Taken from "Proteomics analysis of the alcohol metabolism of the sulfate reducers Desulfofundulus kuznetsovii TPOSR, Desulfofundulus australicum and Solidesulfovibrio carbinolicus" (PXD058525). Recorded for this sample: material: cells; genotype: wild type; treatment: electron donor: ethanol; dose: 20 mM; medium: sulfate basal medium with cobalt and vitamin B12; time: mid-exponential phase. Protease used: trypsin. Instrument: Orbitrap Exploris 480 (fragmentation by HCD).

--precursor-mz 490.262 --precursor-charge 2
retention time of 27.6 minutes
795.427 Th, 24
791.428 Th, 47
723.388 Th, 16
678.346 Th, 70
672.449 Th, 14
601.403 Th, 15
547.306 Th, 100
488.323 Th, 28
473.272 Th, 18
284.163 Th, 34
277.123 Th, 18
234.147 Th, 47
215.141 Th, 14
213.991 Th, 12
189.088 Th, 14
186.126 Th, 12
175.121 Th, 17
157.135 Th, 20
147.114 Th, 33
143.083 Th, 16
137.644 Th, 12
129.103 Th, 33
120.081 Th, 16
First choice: STLMGMIAR
Assignment confidence: confident
Modified residues: none
Molecular formula: C40H74N12O12S2
Share of listed intensity explained: 47%
Backbone bonds with an ion: 4 of 8
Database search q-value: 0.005
Observed mass: 978.509 Da
Peak assignments: 547.306 y5 | 678.346 y6 | 791.428 y7 | 284.163 b3-H2O | 175.121 y1 | 189.088 b2 | 215.141 int(TL)